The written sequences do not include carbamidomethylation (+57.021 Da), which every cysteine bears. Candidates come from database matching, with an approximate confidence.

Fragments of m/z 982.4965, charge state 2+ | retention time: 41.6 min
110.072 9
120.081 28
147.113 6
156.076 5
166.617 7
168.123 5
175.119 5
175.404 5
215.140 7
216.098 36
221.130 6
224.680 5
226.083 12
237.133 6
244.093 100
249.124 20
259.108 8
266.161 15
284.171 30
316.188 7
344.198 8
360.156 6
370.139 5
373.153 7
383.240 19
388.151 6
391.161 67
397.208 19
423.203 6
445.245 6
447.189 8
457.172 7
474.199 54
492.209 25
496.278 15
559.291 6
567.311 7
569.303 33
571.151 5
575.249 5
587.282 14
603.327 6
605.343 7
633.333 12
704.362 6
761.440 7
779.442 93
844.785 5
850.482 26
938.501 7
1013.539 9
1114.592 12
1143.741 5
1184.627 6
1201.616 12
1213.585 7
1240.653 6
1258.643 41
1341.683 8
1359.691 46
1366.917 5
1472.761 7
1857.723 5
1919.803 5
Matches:
* NEFTITGSTYAPIGEVHK	99%
Mods: none
Theoretical neutral mass: 1962.9687 Da
Error: +5.0 ppm
Bond coverage: 14 of 17
Protein match: Sarcoplasmic/endoplasmic reticulum calcium ATPase 2 (ATP2A2, P16615)
Precursor neutral mass: 1962.978 Da
Order taken from the database: N1-E2, P12-I13, G14-E15
Annotated peaks:
244.093: b2
779.442: y7
391.161: b3
474.199: b4-H2O
1359.691: y13
1258.643: y12
216.098: a2
569.303: y5
284.171: y2
120.081: imm. F
850.482: y8
492.209: b4
249.124: int FT
383.240: y3
397.208: int PIGE
266.161: y2-H2O
496.278: int PIGEV
587.282: b5-H2O
226.083: b2-H2O
1114.592: y10
633.333: int PIGEVH
1201.616: y11
110.072: imm. H
1013.539: y9
1341.683: y13-H2O
373.153: b3-H2O
215.140: int TI
316.188: int TIT
237.133: int VH
147.113: y1
221.130: int FT-CO
445.245: int YAPI

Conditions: Sample species: Homo sapiens. Experimental condition: clinical group: histologically normal; time: adult; material: heart; extract: basic reversed-phase peptide fractionation; method: basic reversed-phase fractionation, LTQ Orbitrap Velos; fraction: 09. Fragmentation was done with HCD.